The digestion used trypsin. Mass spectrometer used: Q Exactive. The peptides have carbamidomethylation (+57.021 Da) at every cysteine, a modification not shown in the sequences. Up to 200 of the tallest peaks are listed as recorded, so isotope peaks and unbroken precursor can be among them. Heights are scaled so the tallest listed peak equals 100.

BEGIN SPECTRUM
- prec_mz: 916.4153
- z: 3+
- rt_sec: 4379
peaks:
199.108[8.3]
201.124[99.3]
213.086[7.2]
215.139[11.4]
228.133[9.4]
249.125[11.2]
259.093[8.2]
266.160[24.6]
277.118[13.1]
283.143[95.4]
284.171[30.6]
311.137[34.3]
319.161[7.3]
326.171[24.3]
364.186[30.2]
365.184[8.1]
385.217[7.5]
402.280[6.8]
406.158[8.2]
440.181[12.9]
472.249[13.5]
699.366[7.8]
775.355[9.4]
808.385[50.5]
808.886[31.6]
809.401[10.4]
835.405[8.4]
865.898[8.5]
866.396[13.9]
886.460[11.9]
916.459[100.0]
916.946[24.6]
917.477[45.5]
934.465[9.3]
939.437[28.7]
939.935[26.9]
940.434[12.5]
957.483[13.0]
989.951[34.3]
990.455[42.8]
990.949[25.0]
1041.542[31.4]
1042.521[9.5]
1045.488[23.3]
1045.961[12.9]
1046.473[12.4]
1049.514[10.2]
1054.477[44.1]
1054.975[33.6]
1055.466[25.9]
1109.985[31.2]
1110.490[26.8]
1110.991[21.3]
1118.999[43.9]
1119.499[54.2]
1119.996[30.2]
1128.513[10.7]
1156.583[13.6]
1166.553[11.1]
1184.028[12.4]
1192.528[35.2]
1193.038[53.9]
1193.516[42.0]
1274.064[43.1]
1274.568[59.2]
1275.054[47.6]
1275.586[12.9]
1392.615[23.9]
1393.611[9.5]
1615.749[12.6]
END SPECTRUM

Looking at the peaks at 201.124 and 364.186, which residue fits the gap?
The interval measures 163.062 and matches tyrosine (Y), residue mass 163.063.

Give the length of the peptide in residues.
Length: 22 residues.

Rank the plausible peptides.
1. TVYFEETFDSGWEDRWVQSTHK	confident

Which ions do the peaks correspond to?
284.17 [y2], 385.22 [y3], 472.25 [y4], 699.37 [y6], 1041.54 [y8], 1156.58 [y9], 1615.75 [y13], 808.39 [y13^2+], 865.90 [y14^2+], 939.44 [y15^2+], 989.95 [y16^2+], 1054.48 [y17^2+], 1119.00 [y18^2+], 1192.53 [y19^2+], 1274.06 [y20^2+], 201.12 [b2], 364.19 [b3], 266.16 [y2-H2O], 1045.49 [y17-H2O^2+], 1045.96 [y17-NH3^2+], 1109.99 [y18-H2O^2+], 1184.03 [y19-NH3^2+], 228.13 [internal-VQ], 259.09 [internal-EE], 277.12 [internal-FE], 283.14 [internal-YF-CO], 311.14 [internal-YF], 406.16 [internal-FEE], 440.18 [internal-YFE], 808.89 [y13^2+ M+1], 866.40 [y14^2+ M+1], 939.94 [y15^2+ M+1], 940.43 [y15^2+ M+2], 990.46 [y16^2+ M+1], 990.95 [y16^2+ M+2], 1054.98 [y17^2+ M+1], 1110.49 [y18-H2O^2+ M+1], 1110.99 [y18-H2O^2+ M+2], 1119.50 [y18^2+ M+1], 1120.00 [y18^2+ M+2], 1193.04 [y19^2+ M+1], 1274.57 [y20^2+ M+1]